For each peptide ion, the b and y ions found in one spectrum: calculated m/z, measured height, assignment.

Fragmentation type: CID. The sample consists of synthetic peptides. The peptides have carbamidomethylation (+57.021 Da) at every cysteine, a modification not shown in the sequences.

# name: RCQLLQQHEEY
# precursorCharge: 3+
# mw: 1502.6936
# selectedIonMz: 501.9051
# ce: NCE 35
Ion m/z	INTENSITY	Annotation
182.081	190	y1
279.644	50	b4^2
336.187	180	b5^2
353.146	30	y5^2
400.216	110	b6^2
417.175	70	y6^2
445.198	50	b3
464.245	40	b7^2
473.717	50	y7^2
530.259	10	y8^2
532.775	20	b8^2
558.282	180	b4
577.225	30	y4
597.296	80	b9^2
661.817	1000	b10^2
671.366	50	b5
705.284	60	y5
833.342	150	y6

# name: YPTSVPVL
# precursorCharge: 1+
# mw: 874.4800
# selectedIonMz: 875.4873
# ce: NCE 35
Ion m/z	INTENSITY	Annotation
261.123	20	b2
328.223	140	y3
362.171	70	b3
427.292	40	y4
449.203	40	b4
514.324	20	y5
548.271	1000	b5
615.371	10	y6
645.324	20	b6
712.424	440	y7
744.393	190	b7

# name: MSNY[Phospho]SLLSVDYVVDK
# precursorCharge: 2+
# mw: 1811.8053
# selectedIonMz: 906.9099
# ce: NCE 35
Ion m/z	INTENSITY	Annotation
262.140	20	y2
361.208	100	y3
460.277	60	y4
575.821	20	y10^2
576.152	110	b4
623.340	150	y5
663.184	70	b5
738.367	470	y6
740.852	90	y12^2
776.268	250	b6
797.874	90	y13^2
837.435	230	y7
841.390	80	y14^2
889.353	690	b7
924.467	1000	y8
976.385	70	b8
1037.551	370	y9
1075.453	70	b9
1150.635	120	y10
1190.480	90	b10
1237.667	190	y11
1353.543	40	b11
1452.612	50	b12
1480.697	30	y12
1551.680	70	b13
1666.707	30	b14

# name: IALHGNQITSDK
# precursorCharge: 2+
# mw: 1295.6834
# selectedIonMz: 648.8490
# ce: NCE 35
Ion m/z	INTENSITY	Annotation
262.140	40	y2
298.213	20	b3
303.672	20	b6^2
349.172	110	y3
403.206	20	y7^2
431.717	30	y8^2
435.271	180	b4
450.219	190	y4
474.767	30	b9^2
492.293	80	b5
500.246	1000	y9^2
518.283	30	b10^2
556.788	700	y10^2
563.304	100	y5
575.796	40	b11^2
592.307	370	y11^2
606.336	110	b6
691.362	40	y6
734.394	90	b7
805.405	150	y7
847.478	170	b8
862.427	990	y8
948.526	90	b9
999.485	370	y9
1035.558	50	b10
1112.569	80	y10
1150.585	160	b11

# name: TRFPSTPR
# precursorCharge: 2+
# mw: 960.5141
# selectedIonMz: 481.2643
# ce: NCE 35
Ion m/z	INTENSITY	Annotation
175.119	109	y1
251.642	22	b4^2
258.156	315	b2
272.172	130	y2
279.156	54	y5^2
295.158	22	b5^2
352.690	76	y6^2
373.219	65	y3
394.208	33	b7^2
405.224	239	b3
430.741	1000	y7^2
460.251	98	y4
502.277	22	b4
557.304	804	y5
589.309	65	b5
690.357	348	b6
704.373	924	y6
787.410	54	b7
860.474	11	y7

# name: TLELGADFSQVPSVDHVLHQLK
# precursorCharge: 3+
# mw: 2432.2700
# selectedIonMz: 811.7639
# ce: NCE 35
Ion m/z	INTENSITY	Annotation
344.182	70	b3
437.767	20	y7^2
457.266	50	b4
514.287	30	b5
525.314	20	y4
585.324	30	b6
588.330	20	y10^2
636.857	110	y11^2
638.398	20	y5
686.391	60	y12^2
700.351	50	b7
737.467	30	y6
750.420	70	y13^2
793.936	230	y14^2
847.420	40	b8
848.912	30	b16^2
867.470	250	y15^2
874.526	30	y7
898.447	20	b17^2
924.984	370	y16^2
934.452	20	b9
954.989	40	b18^2
960.502	270	y17^2
989.553	1000	y8
1023.518	20	b19^2
1045.555	510	y19^2
1062.510	20	b10
1087.547	50	b20^2
1088.621	20	y9
1110.076	510	y20^2
1144.089	20	b21^2
1161.579	40	b11
1175.653	20	y10
1272.706	30	y11